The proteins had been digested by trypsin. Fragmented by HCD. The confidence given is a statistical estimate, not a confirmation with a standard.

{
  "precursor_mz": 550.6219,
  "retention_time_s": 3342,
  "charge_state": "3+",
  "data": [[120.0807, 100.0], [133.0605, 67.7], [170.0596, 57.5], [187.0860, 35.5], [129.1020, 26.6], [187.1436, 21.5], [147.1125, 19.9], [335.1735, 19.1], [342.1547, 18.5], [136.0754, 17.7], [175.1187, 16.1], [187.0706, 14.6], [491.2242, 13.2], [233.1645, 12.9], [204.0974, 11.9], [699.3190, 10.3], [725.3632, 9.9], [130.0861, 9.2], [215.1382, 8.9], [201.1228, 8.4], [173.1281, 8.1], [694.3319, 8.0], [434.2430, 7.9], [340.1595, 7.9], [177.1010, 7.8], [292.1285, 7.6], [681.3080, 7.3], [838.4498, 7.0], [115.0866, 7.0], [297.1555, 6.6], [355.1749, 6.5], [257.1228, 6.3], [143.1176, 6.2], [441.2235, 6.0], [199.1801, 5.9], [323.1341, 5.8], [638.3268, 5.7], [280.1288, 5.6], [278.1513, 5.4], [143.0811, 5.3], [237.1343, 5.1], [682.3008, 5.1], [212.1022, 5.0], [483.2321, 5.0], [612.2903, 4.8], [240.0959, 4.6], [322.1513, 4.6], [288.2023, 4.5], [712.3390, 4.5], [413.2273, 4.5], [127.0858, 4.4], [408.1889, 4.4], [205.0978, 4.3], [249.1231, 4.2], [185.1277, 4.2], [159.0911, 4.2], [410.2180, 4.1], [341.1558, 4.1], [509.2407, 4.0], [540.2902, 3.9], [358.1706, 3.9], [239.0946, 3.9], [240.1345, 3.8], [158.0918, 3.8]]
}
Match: FGHVGNSILSGFVGMK
Probability correct: 99%
Competing matches: nothing close
Modified residues: none | Chemical formula: C75H116N20O20S | Mass error: +2.6 ppm | Matched intensity: 45% | Bonds covered: 12 of 15 | Precursor neutral mass: 1648.844 Da | Residues the ladder does not order: F1-G2, G5-N6, G11-F12
Peak identities:
120.08 Imm-F
129.10 y1-H2O
130.09 y1-NH3
147.11 y1
177.10 a2
187.09 b2-H2O
205.10 b2
278.15 y2
292.13 int SGF
335.17 y3
341.16 b7-H2O 2+
342.15 b3
358.17 int VGNS
413.23 a4
434.24 y4
441.22 b4
612.29 b6
638.33 y6
681.31 b7-H2O
682.30 b7-NH3
699.32 b7
725.36 y7
838.45 y8